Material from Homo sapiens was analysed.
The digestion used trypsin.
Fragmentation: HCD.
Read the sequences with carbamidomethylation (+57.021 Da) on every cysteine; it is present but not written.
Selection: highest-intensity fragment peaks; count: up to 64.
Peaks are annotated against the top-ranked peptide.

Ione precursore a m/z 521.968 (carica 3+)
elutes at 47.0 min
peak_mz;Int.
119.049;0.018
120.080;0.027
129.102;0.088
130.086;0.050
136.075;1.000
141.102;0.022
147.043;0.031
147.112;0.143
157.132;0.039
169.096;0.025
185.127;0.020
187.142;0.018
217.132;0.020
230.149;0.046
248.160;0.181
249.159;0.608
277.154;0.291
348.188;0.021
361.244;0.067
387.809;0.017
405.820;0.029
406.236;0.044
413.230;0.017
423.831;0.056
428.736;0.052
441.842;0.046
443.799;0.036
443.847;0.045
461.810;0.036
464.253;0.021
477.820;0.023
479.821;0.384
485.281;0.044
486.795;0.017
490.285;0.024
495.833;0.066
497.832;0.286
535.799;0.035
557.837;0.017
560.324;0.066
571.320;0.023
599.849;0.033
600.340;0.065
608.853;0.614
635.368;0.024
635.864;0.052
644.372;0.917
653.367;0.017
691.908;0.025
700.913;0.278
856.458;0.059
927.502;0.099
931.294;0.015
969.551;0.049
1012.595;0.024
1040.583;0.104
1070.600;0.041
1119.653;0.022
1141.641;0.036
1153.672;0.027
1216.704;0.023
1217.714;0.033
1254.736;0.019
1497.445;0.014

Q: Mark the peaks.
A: 136.075 [immonium Y], 644.372 [y11^2], 608.853 [y10^2], 249.159 [a2], 277.154 [b2], 700.913 [y12^2], 248.160 [y2], 147.112 [y1], 129.102 [y1-H2O], 361.244 [y3], 560.324 [y9^2], 600.340 [y10-NH3^2], 635.864 [y11-NH3^2], 130.086 [y1-NH3], 230.149 [y2-H2O], 406.236 [y10^3], 157.132 [internal-LA-CO], 1217.714 [y10 M+1], 599.849 [y10-H2O^2], 120.080 [immonium F], 169.096 [internal-AP], 691.908 [y12-H2O^2], 490.285 [y4], 635.368 [y11-H2O^2], 1216.704 [y10], 141.102 [internal-AP-CO], 1119.653 [y9], 348.188 [b3], 185.127 [internal-LA], 486.795 [y8^2]

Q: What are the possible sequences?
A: YLAPFLRNVELTK
ID confidence: very high
Next best: none in contention